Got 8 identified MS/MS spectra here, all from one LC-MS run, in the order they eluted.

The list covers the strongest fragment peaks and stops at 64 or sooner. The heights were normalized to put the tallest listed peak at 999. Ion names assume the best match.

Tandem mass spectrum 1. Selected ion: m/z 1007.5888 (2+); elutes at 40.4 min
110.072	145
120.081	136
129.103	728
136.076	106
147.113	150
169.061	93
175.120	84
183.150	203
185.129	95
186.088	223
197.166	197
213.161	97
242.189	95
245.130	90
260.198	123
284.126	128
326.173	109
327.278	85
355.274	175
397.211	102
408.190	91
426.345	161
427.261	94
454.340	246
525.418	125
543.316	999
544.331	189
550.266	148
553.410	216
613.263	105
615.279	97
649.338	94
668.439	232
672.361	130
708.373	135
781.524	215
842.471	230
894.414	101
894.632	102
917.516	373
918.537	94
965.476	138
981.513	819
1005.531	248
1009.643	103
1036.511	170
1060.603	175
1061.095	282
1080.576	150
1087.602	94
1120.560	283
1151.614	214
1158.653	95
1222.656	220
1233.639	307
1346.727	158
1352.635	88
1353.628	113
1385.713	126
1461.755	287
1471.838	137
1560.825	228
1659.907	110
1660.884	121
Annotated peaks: [(543.316, "y(5)"), (129.103, "y(1)-H2O"), (1233.639, "y(11)"), (1461.755, "y(13)"), (1120.560, "y(10)"), (1005.531, "y(9)"), (454.340, "b(4)"), (668.439, "b(6)"), (842.471, "y(8)"), (1560.825, "y(14)"), (553.410, "b(5)"), (781.524, "b(7)"), (355.274, "b(3)"), (426.345, "a(4)"), (1346.727, "y(12)"), (147.113, "y(1)"), (1471.838, "b(13)"), (672.361, "y(6)"), (284.126, "EPG internal"), (525.418, "a(5)"), (260.198, "y(2)"), (1659.907, "y(15)"), (136.076, "imm Y"), (1009.643, "b(9)"), (397.211, "GLEP internal"), (213.161, "IV internal"), (242.189, "b(2)"), (427.261, "IVVD internal"), (327.278, "a(3)")]
Best candidate: KIIVVDIIDYGLEPGEIK, high
Monoisotopic mass: 2013.1398 Da; Precursor error: +11.5 ppm; Explained intensity: 52%; Taxon: Methanococcus maripaludis; Precursor neutral mass: 2013.163 Da
Likely also present: EAANPFYAAVPGIVASYM(+15.99)K/2 at m/z 1008.00, with y(9) 981.513, y(10) 1080.576, y(11) 1151.614, y(12) 1222.656, y(13) 1385.713

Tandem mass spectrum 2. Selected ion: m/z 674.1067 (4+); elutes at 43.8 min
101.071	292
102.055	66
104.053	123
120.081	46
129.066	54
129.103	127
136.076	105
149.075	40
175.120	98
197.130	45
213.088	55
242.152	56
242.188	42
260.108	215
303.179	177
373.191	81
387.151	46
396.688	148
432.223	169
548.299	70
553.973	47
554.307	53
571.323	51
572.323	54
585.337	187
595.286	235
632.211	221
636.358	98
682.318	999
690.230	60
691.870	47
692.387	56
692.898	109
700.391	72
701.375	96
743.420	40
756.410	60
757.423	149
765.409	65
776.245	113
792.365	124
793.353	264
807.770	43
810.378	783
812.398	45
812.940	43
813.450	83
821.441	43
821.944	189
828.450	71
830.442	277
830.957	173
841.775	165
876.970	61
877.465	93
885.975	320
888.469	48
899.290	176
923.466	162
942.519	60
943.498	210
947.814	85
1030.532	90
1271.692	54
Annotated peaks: [(682.318, "y(5)"), (810.378, "y(6)"), (885.975, "b(15)++"), (101.071, "imm Q"), (793.353, "y(6)-NH3"), (595.286, "y(4)"), (260.108, "b(2)"), (943.498, "b(8)"), (821.944, "b(14)++"), (303.179, "y(2)"), (432.223, "y(3)"), (923.466, "y(7)"), (757.423, "b(13)++"), (396.688, "y(6)-H2O++"), (792.365, "y(6)-H2O"), (104.053, "imm M"), (692.898, "b(12)++"), (136.076, "imm Y"), (175.120, "y(1)"), (636.358, "b(11)++"), (701.375, "b(6)"), (877.465, "b(15)-NH3++"), (1030.532, "b(9)"), (373.191, "b(3)"), (548.299, "b(14)+++"), (102.055, "imm E"), (876.970, "b(15)-H2O++"), (942.519, "b(16)++"), (242.152, "QI internal"), (572.323, "b(5)"), (387.151, "EEQ internal"), (812.398, "b(7)-H2O"), (812.940, "b(14)-H2O++"), (242.188, "IK internal")]
Best candidate: MQIKAEEISKIIEEQIQSYEQR, high
Monoisotopic mass: 2692.3742 Da; Precursor error: +8.7 ppm; Explained intensity: 69%; Taxon: Nitratidesulfovibrio vulgaris; Precursor neutral mass: 2692.398 Da

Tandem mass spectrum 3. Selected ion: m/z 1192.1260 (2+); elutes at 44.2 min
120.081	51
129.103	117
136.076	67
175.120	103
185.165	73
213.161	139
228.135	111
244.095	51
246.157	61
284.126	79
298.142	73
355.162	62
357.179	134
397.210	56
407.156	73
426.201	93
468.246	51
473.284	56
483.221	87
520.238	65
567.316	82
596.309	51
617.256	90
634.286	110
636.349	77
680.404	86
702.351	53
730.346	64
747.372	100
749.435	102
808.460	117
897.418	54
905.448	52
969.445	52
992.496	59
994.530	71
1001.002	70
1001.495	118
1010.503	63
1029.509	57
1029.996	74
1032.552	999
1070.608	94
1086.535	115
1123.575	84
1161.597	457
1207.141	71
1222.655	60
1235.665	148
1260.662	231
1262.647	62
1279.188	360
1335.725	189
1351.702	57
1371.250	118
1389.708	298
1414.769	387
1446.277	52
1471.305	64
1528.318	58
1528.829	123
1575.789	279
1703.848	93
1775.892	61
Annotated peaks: [(1032.552, "y(9)"), (1161.597, "y(10)"), (1389.708, "y(12)"), (1575.789, "y(13)"), (1260.662, "y(11)"), (213.161, "b(2)"), (1001.495, "y(17)++ iso1"), (808.460, "b(8)"), (228.135, "NL internal"), (175.120, "y(1)"), (749.435, "y(6)"), (426.201, "PEAQ internal"), (1703.848, "y(14)"), (680.404, "b(7)"), (1123.575, "b(10)"), (284.126, "GPE internal"), (636.349, "y(5)"), (185.165, "a(2)"), (298.142, "PEA internal"), (1001.002, "y(17)++"), (136.076, "imm Y"), (355.162, "GPEA internal"), (246.157, "y(2)"), (1222.655, "b(11)"), (1029.509, "y(18)++"), (1351.702, "b(12)"), (473.284, "y(4)"), (397.210, "LGPE internal")]
Best candidate: VLLGPEAQWEVEPGELYNLAR, high
Monoisotopic mass: 2382.2220 Da; Precursor error: +6.5 ppm; Explained intensity: 54%; Taxon: Nitratidesulfovibrio vulgaris; Precursor neutral mass: 2382.237 Da

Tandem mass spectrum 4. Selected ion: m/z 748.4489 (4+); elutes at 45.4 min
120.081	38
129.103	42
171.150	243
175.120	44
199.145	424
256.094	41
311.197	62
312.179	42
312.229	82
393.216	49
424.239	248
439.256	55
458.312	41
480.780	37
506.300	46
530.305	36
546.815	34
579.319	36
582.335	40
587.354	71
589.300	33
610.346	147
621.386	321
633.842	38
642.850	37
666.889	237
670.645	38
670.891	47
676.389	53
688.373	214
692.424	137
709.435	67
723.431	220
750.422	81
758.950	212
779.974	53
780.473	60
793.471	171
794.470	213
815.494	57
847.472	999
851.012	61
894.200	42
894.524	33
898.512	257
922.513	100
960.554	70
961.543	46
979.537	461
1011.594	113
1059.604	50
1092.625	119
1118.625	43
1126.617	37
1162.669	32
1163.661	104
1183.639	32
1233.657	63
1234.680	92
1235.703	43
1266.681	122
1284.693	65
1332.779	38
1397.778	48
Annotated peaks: [(979.537, "y(9)"), (199.145, "b(2)"), (621.386, "y(5)"), (171.150, "a(2)"), (793.471, "y(7)"), (692.424, "y(6)"), (1092.625, "y(10)"), (1163.661, "y(11)"), (922.513, "y(8)"), (312.229, "b(3)"), (311.197, "y(5)++"), (670.891, "y(26)++++ iso1"), (175.120, "y(1)"), (312.179, "y(2)"), (582.335, "y(11)++"), (670.645, "y(26)++++"), (546.815, "y(10)++")]
Best candidate: VVLPAGTLLRPQEVGLLAALGETAPLVHR, fairly high
Monoisotopic mass: 2989.7441 Da; Precursor error: +7.5 ppm; Explained intensity: 34%; Taxon: Nitratidesulfovibrio vulgaris; Precursor neutral mass: 2989.766 Da
Likely also present: KSMIEVPLIDGTLPYEILGR/3 at m/z 748.75, with y(4) 458.312, y(5) 587.354, b(6) 688.373, y(6) 750.422, y(7) 847.472, b(8) 898.512, y(8) 960.554, b(9) 1011.594, y(10) 1118.625, b(10) 1126.617, b(11) 1183.639, y(11) 1233.657, b(12) 1284.693, b(13) 1397.778

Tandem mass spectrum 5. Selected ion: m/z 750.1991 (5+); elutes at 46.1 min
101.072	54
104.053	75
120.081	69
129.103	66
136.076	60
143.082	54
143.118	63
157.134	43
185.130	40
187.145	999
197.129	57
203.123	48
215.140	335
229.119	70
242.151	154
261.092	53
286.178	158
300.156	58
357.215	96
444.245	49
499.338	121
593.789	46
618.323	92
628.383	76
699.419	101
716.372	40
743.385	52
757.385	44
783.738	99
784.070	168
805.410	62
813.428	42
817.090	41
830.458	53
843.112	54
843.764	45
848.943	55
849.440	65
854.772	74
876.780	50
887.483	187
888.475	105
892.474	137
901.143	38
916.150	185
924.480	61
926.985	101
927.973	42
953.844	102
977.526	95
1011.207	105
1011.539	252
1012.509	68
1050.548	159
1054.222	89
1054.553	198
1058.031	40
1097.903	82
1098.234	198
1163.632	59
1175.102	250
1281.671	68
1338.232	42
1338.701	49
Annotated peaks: [(187.145, "a(2)"), (215.140, "b(2)"), (1011.539, "y(26)+++ iso1"), (1175.102, "y(19)++"), (1054.553, "y(27)+++ iso1"), (1098.234, "y(28)+++ iso1"), (887.483, "y(8)"), (916.150, "y(23)+++"), (784.070, "y(19)+++ iso1"), (1050.548, "y(9)"), (286.178, "b(3)"), (242.151, "AAV internal"), (892.474, "y(22)+++"), (499.338, "y(4)"), (1011.207, "y(26)+++"), (953.844, "y(24)+++"), (699.419, "y(6)"), (783.738, "y(19)+++"), (357.215, "b(4)"), (977.526, "y(25)+++"), (1054.222, "y(27)+++"), (1097.903, "y(28)+++"), (628.383, "y(5)"), (104.053, "imm M"), (854.772, "y(21)+++"), (120.081, "imm F"), (129.103, "y(1)-H2O"), (136.076, "imm Y"), (1163.632, "y(10)"), (197.129, "b(2)-H2O"), (143.082, "AA internal"), (101.072, "imm Q"), (261.092, "ME internal"), (830.458, "y(7)"), (444.245, "y(8)++"), (157.134, "IA-CO internal"), (813.428, "y(7)-NH3"), (716.372, "b(7)"), (185.130, "IA internal")]
Best candidate: TIAAVMETALALNVPEHRYEFQVLYGMAEPVRK, high
Monoisotopic mass: 3745.9324 Da; Precursor error: +7.1 ppm; Explained intensity: 78%; Taxon: Nitratidesulfovibrio vulgaris; Precursor neutral mass: 3745.959 Da

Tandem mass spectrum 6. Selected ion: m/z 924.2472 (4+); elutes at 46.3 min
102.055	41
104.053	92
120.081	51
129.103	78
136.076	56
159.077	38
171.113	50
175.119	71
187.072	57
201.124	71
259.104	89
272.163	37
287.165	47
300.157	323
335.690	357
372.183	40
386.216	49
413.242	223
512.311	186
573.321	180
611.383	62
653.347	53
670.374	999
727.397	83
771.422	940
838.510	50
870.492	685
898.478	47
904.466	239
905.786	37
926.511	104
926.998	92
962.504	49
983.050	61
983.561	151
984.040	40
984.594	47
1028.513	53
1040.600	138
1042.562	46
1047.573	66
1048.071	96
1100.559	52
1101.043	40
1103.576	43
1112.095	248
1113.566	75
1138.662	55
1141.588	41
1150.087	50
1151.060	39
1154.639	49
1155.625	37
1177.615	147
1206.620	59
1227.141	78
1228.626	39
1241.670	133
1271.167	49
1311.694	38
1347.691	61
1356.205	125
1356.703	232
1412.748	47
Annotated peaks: [(670.374, "y(6)"), (771.422, "y(7)"), (870.492, "y(8)"), (335.690, "y(6)++"), (300.157, "b(3)"), (1112.095, "b(21)++"), (904.466, "b(26)+++"), (1356.703, "y(25)++"), (413.242, "b(4)"), (512.311, "b(5)"), (573.321, "y(5)"), (1177.615, "b(22)++"), (1040.600, "y(10)"), (1241.670, "y(12)"), (1356.205, "b(26)++"), (926.511, "b(18)++"), (1048.071, "b(20)++ iso1"), (104.053, "imm M"), (259.104, "SNG internal"), (727.397, "y(14)-H2O++"), (1227.141, "b(23)++"), (201.124, "LS internal"), (175.119, "y(1)"), (1047.573, "b(20)++"), (611.383, "b(6)"), (983.050, "b(19)++"), (1347.691, "b(26)-NH3++"), (187.072, "b(2)"), (1138.662, "b(11)"), (653.347, "y(6)-NH3"), (838.510, "b(8)"), (171.113, "VA internal"), (1154.639, "y(11)"), (386.216, "y(7)++"), (287.165, "y(5)++"), (1412.748, "b(27)++"), (1103.576, "b(21)-NH3++"), (102.055, "imm E"), (159.077, "a(2)"), (272.163, "a(3)")]
Best candidate: DAIIVVNLSGRGDKDVAQIEEMVSNGLVTPPAMVR, high
Monoisotopic mass: 3692.9230 Da; Precursor error: +9.9 ppm; Explained intensity: 84%; Taxon: Nitratidesulfovibrio vulgaris; Precursor neutral mass: 3692.960 Da

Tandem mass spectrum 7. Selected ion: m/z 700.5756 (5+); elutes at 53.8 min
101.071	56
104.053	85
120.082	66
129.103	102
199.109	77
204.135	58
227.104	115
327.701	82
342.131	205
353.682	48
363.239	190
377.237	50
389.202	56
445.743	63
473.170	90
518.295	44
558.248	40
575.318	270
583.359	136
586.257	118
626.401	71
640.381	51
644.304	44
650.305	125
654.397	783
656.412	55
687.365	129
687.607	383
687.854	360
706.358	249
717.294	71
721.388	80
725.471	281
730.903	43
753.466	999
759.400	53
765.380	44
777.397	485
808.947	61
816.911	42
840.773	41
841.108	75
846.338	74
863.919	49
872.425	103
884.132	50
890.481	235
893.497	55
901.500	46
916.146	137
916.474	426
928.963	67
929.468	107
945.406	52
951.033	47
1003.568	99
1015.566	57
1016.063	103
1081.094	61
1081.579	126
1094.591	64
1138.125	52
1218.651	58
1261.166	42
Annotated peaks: [(753.466, "b(7)"), (654.397, "b(6)"), (777.397, "y(8)"), (916.474, "y(25)+++ iso1"), (725.471, "a(7)"), (575.318, "y(6)"), (706.358, "y(7)"), (890.481, "y(9)"), (342.131, "PED internal"), (916.146, "y(25)+++"), (583.359, "b(5)"), (586.257, "PEDML internal"), (227.104, "PE internal"), (1016.063, "y(19)++ iso1"), (129.103, "y(1)-H2O"), (1003.568, "y(10)"), (473.170, "PEDM internal"), (104.053, "imm M"), (327.701, "b(6)++"), (199.109, "PE-CO internal"), (841.108, "y(23)+++ iso1"), (626.401, "a(6)"), (717.294, "PEDMLM internal"), (1094.591, "b(10)"), (445.743, "y(9)++"), (1218.651, "y(12)"), (204.135, "y(2)"), (1015.566, "y(19)++"), (389.202, "y(8)++"), (101.071, "imm Q"), (377.237, "b(7)++"), (353.682, "y(7)++"), (951.033, "y(18)++"), (901.500, "y(17)++"), (518.295, "y(5)"), (840.773, "y(23)+++")]
Best candidate: LARLEAVPEDMLMEVDKVLQSQLIAMGGKEGK, high
Monoisotopic mass: 3497.8296 Da; Precursor error: +3.4 ppm; Explained intensity: 70%; Taxon: Nitratidesulfovibrio vulgaris; Precursor neutral mass: 3497.842 Da

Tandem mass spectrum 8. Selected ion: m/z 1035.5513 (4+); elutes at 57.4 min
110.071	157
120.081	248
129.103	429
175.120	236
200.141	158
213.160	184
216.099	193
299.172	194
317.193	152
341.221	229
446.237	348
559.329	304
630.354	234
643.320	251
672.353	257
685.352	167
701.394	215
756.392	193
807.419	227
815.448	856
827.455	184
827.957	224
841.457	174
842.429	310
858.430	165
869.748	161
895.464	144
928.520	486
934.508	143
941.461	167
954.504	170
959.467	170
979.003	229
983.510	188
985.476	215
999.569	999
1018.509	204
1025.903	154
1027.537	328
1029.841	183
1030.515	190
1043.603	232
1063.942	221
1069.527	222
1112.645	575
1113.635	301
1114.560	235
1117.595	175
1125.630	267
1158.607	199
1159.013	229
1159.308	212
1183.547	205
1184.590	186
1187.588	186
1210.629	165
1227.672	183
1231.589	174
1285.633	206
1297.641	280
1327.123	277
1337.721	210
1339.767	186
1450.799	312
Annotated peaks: [(999.569, "y(10)"), (815.448, "y(8)"), (1112.645, "y(11)"), (928.520, "y(9)"), (446.237, "y(4)"), (559.329, "y(5)"), (1297.641, "b(13)-NH3"), (672.353, "b(6)"), (175.120, "y(1)"), (630.354, "y(6)"), (341.221, "NLL internal"), (701.394, "y(7)"), (985.476, "b(10)"), (1183.547, "b(12)-H2O"), (299.172, "IGQ internal"), (216.099, "b(2)"), (983.510, "y(19)-NH3++"), (1339.767, "y(13)"), (317.193, "y(3)"), (934.508, "y(18)++")]
Best candidate: TNLTELGGQAESIGQIMNVISDIADQTNLLALNAAIEAAR, fairly high
Monoisotopic mass: 4138.1216 Da; Precursor error: +13.2 ppm; Explained intensity: 41%; Taxon: Nitratidesulfovibrio vulgaris; Precursor neutral mass: 4138.176 Da

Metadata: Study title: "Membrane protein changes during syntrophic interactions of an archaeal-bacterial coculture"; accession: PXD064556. The study's record names Nitratidesulfovibrio vulgaris str. Hildenborough and Methanococcus maripaludis S2. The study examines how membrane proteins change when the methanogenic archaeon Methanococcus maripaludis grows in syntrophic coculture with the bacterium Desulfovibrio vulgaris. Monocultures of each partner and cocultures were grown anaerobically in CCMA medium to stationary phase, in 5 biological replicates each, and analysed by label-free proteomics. Digested with trypsin. The instrument in this experiment was Orbitrap Exploris 480; ions were fragmented by HCD.